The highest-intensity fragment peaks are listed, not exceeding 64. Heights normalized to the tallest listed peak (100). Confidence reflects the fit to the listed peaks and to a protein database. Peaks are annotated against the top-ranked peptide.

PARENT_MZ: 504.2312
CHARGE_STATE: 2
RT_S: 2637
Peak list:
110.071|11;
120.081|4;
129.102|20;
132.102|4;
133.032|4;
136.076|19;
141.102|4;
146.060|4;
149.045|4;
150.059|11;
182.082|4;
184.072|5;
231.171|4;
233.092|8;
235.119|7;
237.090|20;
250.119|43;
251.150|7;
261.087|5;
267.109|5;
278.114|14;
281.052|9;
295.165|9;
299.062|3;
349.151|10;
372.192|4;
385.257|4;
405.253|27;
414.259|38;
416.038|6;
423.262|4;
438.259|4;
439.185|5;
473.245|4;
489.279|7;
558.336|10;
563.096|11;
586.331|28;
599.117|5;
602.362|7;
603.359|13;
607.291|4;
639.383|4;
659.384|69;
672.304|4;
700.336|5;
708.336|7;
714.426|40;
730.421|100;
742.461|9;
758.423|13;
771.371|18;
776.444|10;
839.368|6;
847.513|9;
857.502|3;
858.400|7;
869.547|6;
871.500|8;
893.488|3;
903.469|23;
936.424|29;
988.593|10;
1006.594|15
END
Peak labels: 936.424 y8, 237.090 y2, 771.371 b7, 150.059 y1, 858.400 b8, 839.368 y7, 672.304 b6, 141.102 a2
Proposed peptide: APEKDMVSM
P(correct): 90%
Mods: none
Chemical formula: C41H70N10O15S2
Calculated monoisotopic mass: 1006.4464 Da
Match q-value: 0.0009
Taxon: Homo sapiens
Order not shown by the fragments: E3-M6
Likely co-fragmented peptide: NYAGLQRSV (2+, m/z 504.27): 278.114 b2, 349.151 b3, 489.279 y4, 602.362 y5, 659.384 y6, 730.421 y7, 893.488 y8

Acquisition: Source organism: Homo sapiens. Experimental condition: material: primary tumor tissue (large intestine); clinical group: colorectal adenocarcinoma; extract: HLA class I peptides (W6/32 immunoprecipitation). The spectra come from peptides that were not subjected to protease digestion. The peptides were measured on Orbitrap Ascend.